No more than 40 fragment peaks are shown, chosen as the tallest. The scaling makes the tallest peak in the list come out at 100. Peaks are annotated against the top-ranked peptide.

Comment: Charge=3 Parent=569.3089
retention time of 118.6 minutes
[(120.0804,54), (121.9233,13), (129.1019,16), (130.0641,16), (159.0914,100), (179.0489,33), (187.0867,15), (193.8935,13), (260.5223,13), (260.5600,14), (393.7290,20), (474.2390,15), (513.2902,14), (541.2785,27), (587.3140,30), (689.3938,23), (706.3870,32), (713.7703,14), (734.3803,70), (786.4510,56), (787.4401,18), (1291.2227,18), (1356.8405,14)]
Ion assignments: 689.3938 [y6]; 786.4510 [y7 +P]; 393.7290 [y7(2+)]; 587.3140 [b5]; 734.3803 [b6 +F]; 129.1019 [y1-18]; 706.3870 [a6]; 541.2785 [PGC(cam)LL internal]; 120.0804 [imm. F]; 159.0914 [imm. W]
Top candidate: RTDTIFWPGC(cam)LLVK
Match confidence: 90%
Modifications: carbamidomethylation on C10; Calculated mass: 1704.9021 Da; Intensity explained: 67%; Source protein: Platelet-derived growth factor C (PDGFC, Q9NRA1); Position in protein: 265-278; Stretches of unproven order: R1-I5, G9-K14

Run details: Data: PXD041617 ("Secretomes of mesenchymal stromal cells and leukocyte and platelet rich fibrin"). This one is from Homo sapiens. Sample details: material: L-PRF conditioned medium; extract: conditioned medium, 3 kDa ultrafiltration. Peptides were generated by digestion with trypsin. Setup: LTQ Orbitrap Elite, HCD.